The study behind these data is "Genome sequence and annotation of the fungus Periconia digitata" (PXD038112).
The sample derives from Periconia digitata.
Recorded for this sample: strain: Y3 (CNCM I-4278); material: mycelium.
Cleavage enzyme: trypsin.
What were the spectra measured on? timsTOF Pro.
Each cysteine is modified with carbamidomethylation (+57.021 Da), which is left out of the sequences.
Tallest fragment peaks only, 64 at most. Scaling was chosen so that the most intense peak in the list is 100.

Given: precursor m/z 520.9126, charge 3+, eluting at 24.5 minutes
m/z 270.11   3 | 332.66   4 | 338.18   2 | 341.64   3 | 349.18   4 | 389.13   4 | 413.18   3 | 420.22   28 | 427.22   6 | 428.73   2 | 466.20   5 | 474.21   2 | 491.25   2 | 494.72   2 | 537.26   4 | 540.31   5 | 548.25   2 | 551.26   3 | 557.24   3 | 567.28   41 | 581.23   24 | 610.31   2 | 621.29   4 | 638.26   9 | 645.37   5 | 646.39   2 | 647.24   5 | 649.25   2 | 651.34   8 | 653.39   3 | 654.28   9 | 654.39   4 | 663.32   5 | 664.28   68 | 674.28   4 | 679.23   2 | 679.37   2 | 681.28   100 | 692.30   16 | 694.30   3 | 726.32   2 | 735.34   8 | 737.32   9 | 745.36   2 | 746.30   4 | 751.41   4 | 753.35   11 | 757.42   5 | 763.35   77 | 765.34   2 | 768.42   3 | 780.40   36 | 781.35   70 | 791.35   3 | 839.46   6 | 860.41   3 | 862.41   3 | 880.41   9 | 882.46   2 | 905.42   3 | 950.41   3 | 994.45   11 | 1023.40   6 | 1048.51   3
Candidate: HNDVDTVVNFASSR
Probability correct: 99%
Other contenders: none found
Mods: none | Elemental formula: C65H101N21O24 | Calculated mass: 1559.7328 Da | Mass error: -10.8 ppm | Bonds covered: 8 of 13 | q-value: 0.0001 | Protein's organism: Periconia digitata | Order not shown by the fragments: H1-V4, S12-R14
Fragment annotation:
  332.66 y6-NH3 2+
  341.64 b6 2+
  349.18 y3
  420.22 y4
  466.20 b4
  567.28 y5
  581.23 b5
  663.32 y6-H2O
  664.28 b6-H2O
  753.35 a7
  763.35 y7-NH3
  780.40 y7
  781.35 b7
  862.41 b8-H2O
  880.41 b8
  994.45 b9